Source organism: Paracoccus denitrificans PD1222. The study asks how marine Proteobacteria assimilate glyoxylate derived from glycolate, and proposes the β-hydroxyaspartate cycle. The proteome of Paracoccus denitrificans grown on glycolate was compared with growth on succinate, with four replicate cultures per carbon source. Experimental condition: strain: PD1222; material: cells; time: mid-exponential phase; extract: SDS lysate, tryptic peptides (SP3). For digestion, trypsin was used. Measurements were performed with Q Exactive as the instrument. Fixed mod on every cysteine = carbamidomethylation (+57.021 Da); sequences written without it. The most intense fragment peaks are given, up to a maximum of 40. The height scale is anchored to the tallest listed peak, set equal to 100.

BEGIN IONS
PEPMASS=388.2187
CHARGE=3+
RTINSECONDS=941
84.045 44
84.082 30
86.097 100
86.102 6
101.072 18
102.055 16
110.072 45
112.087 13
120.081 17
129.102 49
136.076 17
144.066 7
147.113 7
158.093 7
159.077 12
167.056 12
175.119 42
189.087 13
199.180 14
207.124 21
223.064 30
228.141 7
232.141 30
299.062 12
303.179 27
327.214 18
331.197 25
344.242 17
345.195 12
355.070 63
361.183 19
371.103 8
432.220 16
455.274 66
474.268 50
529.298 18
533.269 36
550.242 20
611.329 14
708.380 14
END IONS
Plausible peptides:
* RGLQPHLEGR (confident, 99%)
Modified residues: none; Precursor error: -2.1 ppm; Explained intensity: 52%; Protein match: Formamidopyrimidine-DNA glycosylase (mutM, A1BAN2); Organism: Paracoccus denitrificans; Residues the ladder does not order: R1-L3
Peak assignments:
175.119 → y1
232.141 → y2
361.183 → y3
474.268 → y4
611.329 → y5
708.380 → y6
327.214 → b3
455.274 → b4
228.141 → b4^2+
345.195 → b6^2+
158.093 → y1-17
84.045 → Imm-E-18
86.097 → Imm-L/I
101.072 → Imm-Q
102.055 → Imm-E
110.072 → Imm-H
112.087 → Imm-R-17
Likely also present: TKADIVTEGAR, charge 3, m/z 387.55; its peaks: y3 303.179, y4 432.220, b5 529.298, y5 533.269